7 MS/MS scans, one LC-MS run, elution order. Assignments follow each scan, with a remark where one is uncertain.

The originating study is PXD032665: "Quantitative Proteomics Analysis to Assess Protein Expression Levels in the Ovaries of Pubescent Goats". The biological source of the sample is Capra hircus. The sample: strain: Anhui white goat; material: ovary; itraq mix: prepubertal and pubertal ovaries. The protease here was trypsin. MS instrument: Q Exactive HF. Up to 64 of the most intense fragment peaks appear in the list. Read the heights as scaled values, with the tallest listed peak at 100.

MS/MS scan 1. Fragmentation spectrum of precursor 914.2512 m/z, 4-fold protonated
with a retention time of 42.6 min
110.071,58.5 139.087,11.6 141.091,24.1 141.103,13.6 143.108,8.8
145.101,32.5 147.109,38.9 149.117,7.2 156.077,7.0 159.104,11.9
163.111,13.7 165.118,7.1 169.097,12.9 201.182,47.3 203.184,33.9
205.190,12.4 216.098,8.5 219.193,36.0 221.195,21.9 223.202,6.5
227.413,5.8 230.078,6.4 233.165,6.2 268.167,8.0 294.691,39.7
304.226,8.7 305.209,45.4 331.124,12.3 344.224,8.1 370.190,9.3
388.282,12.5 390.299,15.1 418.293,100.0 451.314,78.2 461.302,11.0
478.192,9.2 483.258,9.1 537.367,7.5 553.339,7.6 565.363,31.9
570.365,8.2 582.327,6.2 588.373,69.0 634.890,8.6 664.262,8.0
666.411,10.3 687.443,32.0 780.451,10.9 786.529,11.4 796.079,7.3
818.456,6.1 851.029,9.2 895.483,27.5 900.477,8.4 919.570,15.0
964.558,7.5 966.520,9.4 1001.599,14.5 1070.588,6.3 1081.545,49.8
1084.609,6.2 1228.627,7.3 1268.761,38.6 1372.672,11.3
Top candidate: (itraq8)-IFTNDADFSGITNDHK(itraq8)PAVSQVVHK(itraq8) as its M+1 isotope
Confidence in the match: 0.95
Other contenders: none in contention
Precursor neutral mass: 3652.976 Da (M+1 peak)
Explained peaks:
110.071,58.5[immonium H] 139.087,11.6[unassigned] 141.091,24.1[unassigned] 141.103,13.6[int(PA-CO)] 143.108,8.8[unassigned]
145.101,32.5[unassigned] 147.109,38.9[unassigned] 149.117,7.2[unassigned] 156.077,7.0[unassigned] 159.104,11.9[unassigned]
163.111,13.7[unassigned] 165.118,7.1[unassigned] 169.097,12.9[int(PA)] 201.182,47.3[unassigned] 203.184,33.9[unassigned]
205.190,12.4[unassigned] 216.098,8.5[int(TN)] 219.193,36.0[unassigned] 221.195,21.9[unassigned] 223.202,6.5[unassigned]
227.413,5.8[unassigned] 230.078,6.4[int(ND)] 233.165,6.2[unassigned] 268.167,8.0[int(PAV)] 294.691,39.7[y2^2+]
304.226,8.7[unassigned] 305.209,45.4[tag ion] 331.124,12.3[int(TND)] 344.224,8.1[y3^2+] 370.190,9.3[unassigned]
388.282,12.5[unassigned] 390.299,15.1[a1] 418.293,100.0[b1] 451.314,78.2[y1] 461.302,11.0[unassigned]
478.192,9.2[int(FTND)] 483.258,9.1[int(PAVSQ)] 537.367,7.5[a2] 553.339,7.6[unassigned] 565.363,31.9[b2]
570.365,8.2[y2-H2O] 582.327,6.2[int(PAVSQV)] 588.373,69.0[y2] 634.890,8.6[y9^2+] 664.262,8.0[unassigned]
666.411,10.3[b3] 687.443,32.0[y3] 780.451,10.9[b4] 786.529,11.4[y4] 796.079,7.3[unassigned]
818.456,6.1[unassigned] 851.029,9.2[y10^2+] 895.483,27.5[b5] 900.477,8.4[unassigned] 919.570,15.0[y11^2+]
964.558,7.5[unassigned] 966.520,9.4[b6] 1001.599,14.5[y6] 1070.588,6.3[unassigned] 1081.545,49.8[b7]
1084.609,6.2[y14^2+] 1228.627,7.3[b8] 1268.761,38.6[y9] 1372.672,11.3[b10]

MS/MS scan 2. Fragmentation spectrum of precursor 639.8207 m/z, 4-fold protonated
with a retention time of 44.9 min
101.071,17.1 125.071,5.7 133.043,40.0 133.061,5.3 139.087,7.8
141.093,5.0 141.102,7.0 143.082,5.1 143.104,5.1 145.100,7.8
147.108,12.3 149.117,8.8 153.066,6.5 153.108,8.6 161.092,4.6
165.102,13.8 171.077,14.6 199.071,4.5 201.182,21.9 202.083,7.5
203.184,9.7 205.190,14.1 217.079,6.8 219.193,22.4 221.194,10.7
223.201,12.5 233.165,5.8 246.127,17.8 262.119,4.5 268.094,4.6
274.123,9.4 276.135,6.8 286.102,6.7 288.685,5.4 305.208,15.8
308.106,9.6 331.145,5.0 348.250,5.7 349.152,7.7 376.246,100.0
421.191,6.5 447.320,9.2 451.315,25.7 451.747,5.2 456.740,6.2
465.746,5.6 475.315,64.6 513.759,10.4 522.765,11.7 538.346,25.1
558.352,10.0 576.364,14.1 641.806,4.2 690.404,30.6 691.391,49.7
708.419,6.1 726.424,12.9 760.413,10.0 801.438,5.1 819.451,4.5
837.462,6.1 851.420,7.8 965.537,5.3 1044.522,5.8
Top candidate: (itraq8)-AVTDC(cam)T(-h2o)SNFC(cam)LFQSTSK(itraq8)
Confidence in the match: 0.45
Other contenders: (itraq8)-AVTDC(cam)TS(-h2o)NFC(cam)LFQSTSK(itraq8) - 0.30
Precursor neutral mass: 2555.254 Da
Explained peaks (first sequence):
101.071,17.1[immonium Q] 125.071,5.7[unassigned] 133.043,40.0[immonium C(cam)] 133.061,5.3[unassigned] 139.087,7.8[unassigned]
141.093,5.0[unassigned] 141.102,7.0[unassigned] 143.082,5.1[int(T(-h2o)S-CO)] 143.104,5.1[unassigned] 145.100,7.8[unassigned]
147.108,12.3[unassigned] 149.117,8.8[unassigned] 153.066,6.5[int(T(-h2o)S-H2O)] 153.108,8.6[unassigned] 161.092,4.6[unassigned]
165.102,13.8[unassigned] 171.077,14.6[int(T(-h2o)S)] 199.071,4.5[int(TD-H2O)] 201.182,21.9[unassigned] 202.083,7.5[int(SN)]
203.184,9.7[unassigned] 205.190,14.1[unassigned] 217.079,6.8[int(TD)] 219.193,22.4[unassigned] 221.194,10.7[unassigned]
223.201,12.5[unassigned] 233.165,5.8[unassigned] 246.127,17.8[int(C(cam)L-CO)] 262.119,4.5[int(NF)] 268.094,4.6[unassigned]
274.123,9.4[int(C(cam)L)] 276.135,6.8[int(FQ)] 286.102,6.7[unassigned] 288.685,5.4[unassigned] 305.208,15.8[tag ion]
308.106,9.6[int(FC(cam))] 331.145,5.0[unassigned] 348.250,5.7[a1] 349.152,7.7[unassigned] 376.246,100.0[b1]
421.191,6.5[unassigned] 447.320,9.2[a2] 451.315,25.7[y1] 451.747,5.2[unassigned] 456.740,6.2[unassigned]
465.746,5.6[unassigned] 475.315,64.6[b2] 513.759,10.4[unassigned] 522.765,11.7[unassigned] 538.346,25.1[y2]
558.352,10.0[b3-H2O] 576.364,14.1[b3] 641.806,4.2[unassigned] 690.404,30.6[unassigned] 691.391,49.7[b4]
708.419,6.1[y4-H2O] 726.424,12.9[y4] 760.413,10.0[unassigned] 801.438,5.1[unassigned] 819.451,4.5[unassigned]
837.462,6.1[y5-NH3] 851.420,7.8[b5] 965.537,5.3[unassigned] 1044.522,5.8[unassigned]

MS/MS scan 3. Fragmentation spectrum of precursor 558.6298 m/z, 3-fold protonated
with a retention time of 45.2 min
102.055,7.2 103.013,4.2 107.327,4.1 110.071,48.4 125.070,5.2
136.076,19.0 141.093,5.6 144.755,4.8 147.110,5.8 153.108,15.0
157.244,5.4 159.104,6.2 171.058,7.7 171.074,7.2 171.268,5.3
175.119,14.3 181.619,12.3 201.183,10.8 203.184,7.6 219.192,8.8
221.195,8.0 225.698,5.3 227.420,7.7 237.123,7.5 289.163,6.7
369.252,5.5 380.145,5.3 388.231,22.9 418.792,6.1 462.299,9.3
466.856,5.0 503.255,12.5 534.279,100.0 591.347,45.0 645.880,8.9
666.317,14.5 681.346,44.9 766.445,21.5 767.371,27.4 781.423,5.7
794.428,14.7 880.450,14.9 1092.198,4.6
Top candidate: (itraq8)-GD(cam)FIITYDVNR
Confidence in the match: 0.75
Other contenders: none in contention
Precursor neutral mass: 1672.868 Da
Explained peaks:
102.055,7.2[unassigned] 103.013,4.2[unassigned] 107.327,4.1[unassigned] 110.071,48.4[unassigned] 125.070,5.2[unassigned]
136.076,19.0[immonium Y] 141.093,5.6[unassigned] 144.755,4.8[unassigned] 147.110,5.8[unassigned] 153.108,15.0[unassigned]
157.244,5.4[unassigned] 159.104,6.2[unassigned] 171.058,7.7[unassigned] 171.074,7.2[unassigned] 171.268,5.3[unassigned]
175.119,14.3[y1] 181.619,12.3[unassigned] 201.183,10.8[unassigned] 203.184,7.6[unassigned] 219.192,8.8[unassigned]
221.195,8.0[unassigned] 225.698,5.3[unassigned] 227.420,7.7[unassigned] 237.123,7.5[unassigned] 289.163,6.7[y2]
369.252,5.5[unassigned] 380.145,5.3[int(TYD)] 388.231,22.9[y3] 418.792,6.1[unassigned] 462.299,9.3[unassigned]
466.856,5.0[unassigned] 503.255,12.5[y4] 534.279,100.0[b2] 591.347,45.0[unassigned] 645.880,8.9[unassigned]
666.317,14.5[y5] 681.346,44.9[b3] 766.445,21.5[unassigned] 767.371,27.4[y6] 781.423,5.7[unassigned]
794.428,14.7[b4] 880.450,14.9[y7] 1092.198,4.6[unassigned]

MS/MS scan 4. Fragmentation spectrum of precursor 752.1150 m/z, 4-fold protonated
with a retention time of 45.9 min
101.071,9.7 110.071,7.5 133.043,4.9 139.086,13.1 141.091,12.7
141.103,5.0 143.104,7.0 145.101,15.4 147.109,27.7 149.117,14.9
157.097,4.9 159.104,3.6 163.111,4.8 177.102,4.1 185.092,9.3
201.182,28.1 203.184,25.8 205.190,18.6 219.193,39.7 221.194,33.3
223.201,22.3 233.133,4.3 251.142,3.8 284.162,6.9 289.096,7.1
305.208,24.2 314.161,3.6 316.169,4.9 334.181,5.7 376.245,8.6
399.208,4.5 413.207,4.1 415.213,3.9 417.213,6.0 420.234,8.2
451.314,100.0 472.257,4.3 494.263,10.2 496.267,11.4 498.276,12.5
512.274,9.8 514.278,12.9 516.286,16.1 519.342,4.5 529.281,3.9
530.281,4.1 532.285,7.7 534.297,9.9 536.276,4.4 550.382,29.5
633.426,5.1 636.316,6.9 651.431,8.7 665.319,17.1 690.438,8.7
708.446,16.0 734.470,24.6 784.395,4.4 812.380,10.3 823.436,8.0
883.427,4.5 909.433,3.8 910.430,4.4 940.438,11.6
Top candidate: (itraq8)-AC(cam)EFAGFQC(cam)QIQFGPHN(deam)EQK(itraq8)
Confidence in the match: 0.70
Other contenders: (itraq8)-AC(cam)EFAGFQC(cam)QIQFGPHNEQ(deam)K(itraq8) - 0.15
Precursor neutral mass: 3004.431 Da
Explained peaks (first sequence):
101.071,9.7[immonium Q] 110.071,7.5[immonium H] 133.043,4.9[immonium C(cam)] 139.086,13.1[unassigned] 141.091,12.7[unassigned]
141.103,5.0[unassigned] 143.104,7.0[unassigned] 145.101,15.4[unassigned] 147.109,27.7[unassigned] 149.117,14.9[unassigned]
157.097,4.9[unassigned] 159.104,3.6[unassigned] 163.111,4.8[unassigned] 177.102,4.1[unassigned] 185.092,9.3[unassigned]
201.182,28.1[unassigned] 203.184,25.8[unassigned] 205.190,18.6[unassigned] 219.193,39.7[unassigned] 221.194,33.3[unassigned]
223.201,22.3[unassigned] 233.133,4.3[unassigned] 251.142,3.8[unassigned] 284.162,6.9[unassigned] 289.096,7.1[unassigned]
305.208,24.2[tag ion] 314.161,3.6[unassigned] 316.169,4.9[unassigned] 334.181,5.7[unassigned] 376.245,8.6[b1]
399.208,4.5[unassigned] 413.207,4.1[unassigned] 415.213,3.9[unassigned] 417.213,6.0[unassigned] 420.234,8.2[unassigned]
451.314,100.0[y1] 472.257,4.3[unassigned] 494.263,10.2[unassigned] 496.267,11.4[unassigned] 498.276,12.5[unassigned]
512.274,9.8[unassigned] 514.278,12.9[unassigned] 516.286,16.1[unassigned] 519.342,4.5[unassigned] 529.281,3.9[y6^2+]
530.281,4.1[unassigned] 532.285,7.7[unassigned] 534.297,9.9[unassigned] 536.276,4.4[b2] 550.382,29.5[unassigned]
633.426,5.1[unassigned] 636.316,6.9[unassigned] 651.431,8.7[unassigned] 665.319,17.1[b3] 690.438,8.7[unassigned]
708.446,16.0[unassigned] 734.470,24.6[unassigned] 784.395,4.4[unassigned] 812.380,10.3[b4] 823.436,8.0[y4]
883.427,4.5[b5] 909.433,3.8[unassigned] 910.430,4.4[unassigned] 940.438,11.6[b6]

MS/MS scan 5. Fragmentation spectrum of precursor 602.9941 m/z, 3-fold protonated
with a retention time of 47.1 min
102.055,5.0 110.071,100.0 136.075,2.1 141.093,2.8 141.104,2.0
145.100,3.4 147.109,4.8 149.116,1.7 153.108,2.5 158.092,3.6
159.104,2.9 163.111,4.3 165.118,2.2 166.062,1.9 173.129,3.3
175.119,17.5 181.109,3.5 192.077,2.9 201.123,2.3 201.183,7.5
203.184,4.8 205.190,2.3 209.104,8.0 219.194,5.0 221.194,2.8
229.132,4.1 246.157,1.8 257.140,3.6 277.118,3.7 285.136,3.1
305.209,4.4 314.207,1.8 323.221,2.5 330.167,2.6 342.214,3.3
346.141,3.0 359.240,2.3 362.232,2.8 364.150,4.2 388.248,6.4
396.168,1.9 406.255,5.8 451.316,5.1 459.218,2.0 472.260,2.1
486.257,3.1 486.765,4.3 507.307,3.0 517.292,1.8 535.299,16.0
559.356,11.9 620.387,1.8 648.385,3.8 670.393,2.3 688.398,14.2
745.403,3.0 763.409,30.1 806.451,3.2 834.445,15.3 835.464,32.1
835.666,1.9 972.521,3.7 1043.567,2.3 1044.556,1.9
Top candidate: (itraq8)-TELDAHFESLLAR as its M+1 isotope
Confidence in the match: 0.99
Other contenders: none in contention
Precursor neutral mass: 1805.960 Da (M+1 peak)
Explained peaks:
102.055,5.0[immonium E] 110.071,100.0[immonium H] 136.075,2.1[unassigned] 141.093,2.8[unassigned] 141.104,2.0[unassigned]
145.100,3.4[unassigned] 147.109,4.8[unassigned] 149.116,1.7[unassigned] 153.108,2.5[unassigned] 158.092,3.6[y1-NH3]
159.104,2.9[unassigned] 163.111,4.3[unassigned] 165.118,2.2[unassigned] 166.062,1.9[unassigned] 173.129,3.3[int(SL-CO)]
175.119,17.5[y1] 181.109,3.5[int(AH-CO)] 192.077,2.9[unassigned] 201.123,2.3[int(SL)] 201.183,7.5[unassigned]
203.184,4.8[unassigned] 205.190,2.3[unassigned] 209.104,8.0[int(AH)] 219.194,5.0[unassigned] 221.194,2.8[unassigned]
229.132,4.1[y2-NH3] 246.157,1.8[y2] 257.140,3.6[int(HF-CO)] 277.118,3.7[int(FE)] 285.136,3.1[int(HF)]
305.209,4.4[tag ion] 314.207,1.8[int(SLL)] 323.221,2.5[unassigned] 330.167,2.6[int(ESL)] 342.214,3.3[y3-NH3]
346.141,3.0[int(FES-H2O)] 359.240,2.3[y3] 362.232,2.8[unassigned] 364.150,4.2[int(FES)] 388.248,6.4[unassigned]
396.168,1.9[unassigned] 406.255,5.8[b1] 451.316,5.1[unassigned] 459.218,2.0[unassigned] 472.260,2.1[unassigned]
486.257,3.1[b6^2+] 486.765,4.3[y8^2+] 507.307,3.0[a2] 517.292,1.8[b2-H2O] 535.299,16.0[b2]
559.356,11.9[y5] 620.387,1.8[a3] 648.385,3.8[b3] 670.393,2.3[y6-H2O] 688.398,14.2[y6]
745.403,3.0[b4-H2O] 763.409,30.1[b4] 806.451,3.2[a5] 834.445,15.3[b5] 835.464,32.1[y7]
835.666,1.9[unassigned] 972.521,3.7[y8] 1043.567,2.3[y9] 1044.556,1.9[unassigned]

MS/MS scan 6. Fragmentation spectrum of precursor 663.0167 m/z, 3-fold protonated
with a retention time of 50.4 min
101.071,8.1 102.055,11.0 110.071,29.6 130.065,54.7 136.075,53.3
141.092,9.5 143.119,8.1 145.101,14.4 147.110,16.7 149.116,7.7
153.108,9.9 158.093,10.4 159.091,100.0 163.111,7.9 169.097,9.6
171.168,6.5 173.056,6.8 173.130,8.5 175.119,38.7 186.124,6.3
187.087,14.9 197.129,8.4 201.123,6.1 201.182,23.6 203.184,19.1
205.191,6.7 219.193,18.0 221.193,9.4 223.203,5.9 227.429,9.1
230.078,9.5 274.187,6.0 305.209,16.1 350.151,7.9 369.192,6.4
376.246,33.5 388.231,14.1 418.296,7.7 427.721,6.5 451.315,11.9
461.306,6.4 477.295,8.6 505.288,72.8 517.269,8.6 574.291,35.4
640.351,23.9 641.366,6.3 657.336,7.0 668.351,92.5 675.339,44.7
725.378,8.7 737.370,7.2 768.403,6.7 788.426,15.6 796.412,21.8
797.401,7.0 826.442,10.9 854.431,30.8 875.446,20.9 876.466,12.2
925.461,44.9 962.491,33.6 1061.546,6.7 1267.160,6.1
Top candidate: (itraq8)-AEYWAVSSLTGENVR as its M+1 isotope
Confidence in the match: 0.99
Other contenders: none in contention
From protein: Ras-related protein Rab-34 (RAB34, A0A452EM35); Location: 192-206; Precursor neutral mass: 1986.028 Da (M+1 peak)
Explained peaks:
101.071,8.1[unassigned] 102.055,11.0[immonium E] 110.071,29.6[unassigned] 130.065,54.7[unassigned] 136.075,53.3[immonium Y]
141.092,9.5[unassigned] 143.119,8.1[unassigned] 145.101,14.4[unassigned] 147.110,16.7[unassigned] 149.116,7.7[unassigned]
153.108,9.9[unassigned] 158.093,10.4[y1-NH3] 159.091,100.0[immonium W] 163.111,7.9[unassigned] 169.097,9.6[unassigned]
171.168,6.5[unassigned] 173.056,6.8[unassigned] 173.130,8.5[unassigned] 175.119,38.7[y1] 186.124,6.3[unassigned]
187.087,14.9[unassigned] 197.129,8.4[unassigned] 201.123,6.1[int(SL)] 201.182,23.6[unassigned] 203.184,19.1[unassigned]
205.191,6.7[unassigned] 219.193,18.0[unassigned] 221.193,9.4[unassigned] 223.203,5.9[unassigned] 227.429,9.1[unassigned]
230.078,9.5[unassigned] 274.187,6.0[y2] 305.209,16.1[tag ion] 350.151,7.9[unassigned] 369.192,6.4[unassigned]
376.246,33.5[b1] 388.231,14.1[y3] 418.296,7.7[unassigned] 427.721,6.5[unassigned] 451.315,11.9[unassigned]
461.306,6.4[unassigned] 477.295,8.6[a2] 505.288,72.8[b2] 517.269,8.6[y4] 574.291,35.4[y5]
640.351,23.9[a3] 641.366,6.3[unassigned] 657.336,7.0[y6-H2O] 668.351,92.5[b3] 675.339,44.7[y6]
725.378,8.7[unassigned] 737.370,7.2[unassigned] 768.403,6.7[unassigned] 788.426,15.6[y7] 796.412,21.8[unassigned]
797.401,7.0[unassigned] 826.442,10.9[unassigned] 854.431,30.8[b4] 875.446,20.9[y8] 876.466,12.2[unassigned]
925.461,44.9[b5] 962.491,33.6[y9] 1061.546,6.7[y10] 1267.160,6.1[unassigned]

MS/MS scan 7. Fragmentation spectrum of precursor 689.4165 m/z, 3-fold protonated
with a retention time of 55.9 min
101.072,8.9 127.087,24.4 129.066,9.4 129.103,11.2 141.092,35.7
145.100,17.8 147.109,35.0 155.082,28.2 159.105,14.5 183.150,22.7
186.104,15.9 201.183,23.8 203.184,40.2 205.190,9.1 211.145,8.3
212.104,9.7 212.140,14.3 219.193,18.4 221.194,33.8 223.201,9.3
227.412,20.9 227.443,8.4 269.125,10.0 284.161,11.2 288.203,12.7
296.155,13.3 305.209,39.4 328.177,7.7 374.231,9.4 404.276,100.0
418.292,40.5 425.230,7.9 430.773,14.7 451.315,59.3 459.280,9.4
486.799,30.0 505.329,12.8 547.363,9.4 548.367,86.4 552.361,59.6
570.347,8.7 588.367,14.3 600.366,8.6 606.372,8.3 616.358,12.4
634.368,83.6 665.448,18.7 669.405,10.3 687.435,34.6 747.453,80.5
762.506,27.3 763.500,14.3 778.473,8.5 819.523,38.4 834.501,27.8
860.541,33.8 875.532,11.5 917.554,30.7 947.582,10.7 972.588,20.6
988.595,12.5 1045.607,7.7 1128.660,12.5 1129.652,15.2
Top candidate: (itraq8)-ISEILGAGTVGPLTK(itraq8) as its M+2 isotope
Confidence in the match: 0.90
Other contenders: none in contention
Precursor neutral mass: 2065.228 Da (M+2 peak)
Explained peaks:
101.072,8.9[unassigned] 127.087,24.4[unassigned] 129.066,9.4[unassigned] 129.103,11.2[unassigned] 141.092,35.7[unassigned]
145.100,17.8[unassigned] 147.109,35.0[unassigned] 155.082,28.2[unassigned] 159.105,14.5[unassigned] 183.150,22.7[unassigned]
186.104,15.9[unassigned] 201.183,23.8[unassigned] 203.184,40.2[unassigned] 205.190,9.1[unassigned] 211.145,8.3[unassigned]
212.104,9.7[unassigned] 212.140,14.3[unassigned] 219.193,18.4[unassigned] 221.194,33.8[unassigned] 223.201,9.3[unassigned]
227.412,20.9[unassigned] 227.443,8.4[unassigned] 269.125,10.0[unassigned] 284.161,11.2[unassigned] 288.203,12.7[unassigned]
296.155,13.3[unassigned] 305.209,39.4[unassigned] 328.177,7.7[unassigned] 374.231,9.4[unassigned] 404.276,100.0[unassigned]
418.292,40.5[b1] 425.230,7.9[unassigned] 430.773,14.7[unassigned] 451.315,59.3[y1] 459.280,9.4[unassigned]
486.799,30.0[unassigned] 505.329,12.8[b2] 547.363,9.4[unassigned] 548.367,86.4[unassigned] 552.361,59.6[y2]
570.347,8.7[unassigned] 588.367,14.3[unassigned] 600.366,8.6[unassigned] 606.372,8.3[a3] 616.358,12.4[b3-H2O]
634.368,83.6[b3] 665.448,18.7[y3] 669.405,10.3[unassigned] 687.435,34.6[unassigned] 747.453,80.5[b4]
762.506,27.3[y4] 763.500,14.3[unassigned] 778.473,8.5[unassigned] 819.523,38.4[y5] 834.501,27.8[unassigned]
860.541,33.8[b5] 875.532,11.5[unassigned] 917.554,30.7[b6] 947.582,10.7[unassigned] 972.588,20.6[unassigned]
988.595,12.5[b7] 1045.607,7.7[b8] 1128.660,12.5[b9-H2O] 1129.652,15.2[unassigned]